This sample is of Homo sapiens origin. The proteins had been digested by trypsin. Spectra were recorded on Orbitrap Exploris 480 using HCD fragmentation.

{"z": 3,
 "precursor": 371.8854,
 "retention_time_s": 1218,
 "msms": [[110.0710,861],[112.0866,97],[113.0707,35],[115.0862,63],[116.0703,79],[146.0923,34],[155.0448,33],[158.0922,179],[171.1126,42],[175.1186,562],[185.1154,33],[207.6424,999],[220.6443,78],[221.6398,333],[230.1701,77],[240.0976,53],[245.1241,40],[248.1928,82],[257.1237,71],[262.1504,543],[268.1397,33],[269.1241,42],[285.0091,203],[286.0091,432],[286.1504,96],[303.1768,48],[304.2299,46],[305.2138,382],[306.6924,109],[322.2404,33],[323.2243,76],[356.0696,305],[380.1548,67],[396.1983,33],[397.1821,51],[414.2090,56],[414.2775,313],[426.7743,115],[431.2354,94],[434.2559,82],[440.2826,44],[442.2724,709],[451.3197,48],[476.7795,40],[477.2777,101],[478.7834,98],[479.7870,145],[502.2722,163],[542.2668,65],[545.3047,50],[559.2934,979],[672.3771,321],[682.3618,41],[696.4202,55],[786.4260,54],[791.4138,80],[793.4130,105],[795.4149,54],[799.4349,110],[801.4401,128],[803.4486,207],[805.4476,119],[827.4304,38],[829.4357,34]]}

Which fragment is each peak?
175.12 y(1), 303.18 y(2), 431.24 y(3), 502.27 y(4), 559.29 y(5), 672.38 y(6), 442.27 b(1), 221.64 b(1)(2+), 306.69 b(3)(2+), 158.09 y(1)-17, 286.15 y(2)-17, 414.21 y(3)-17, 542.27 y(5)-17, 414.28 a(1), 171.11 internal-LG, 257.12 internal-QQ, 110.07 immonium H, 112.09 immonium R-17, 305.21 intact tag

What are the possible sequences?
1. (+304.21)-HLGAQQR	99%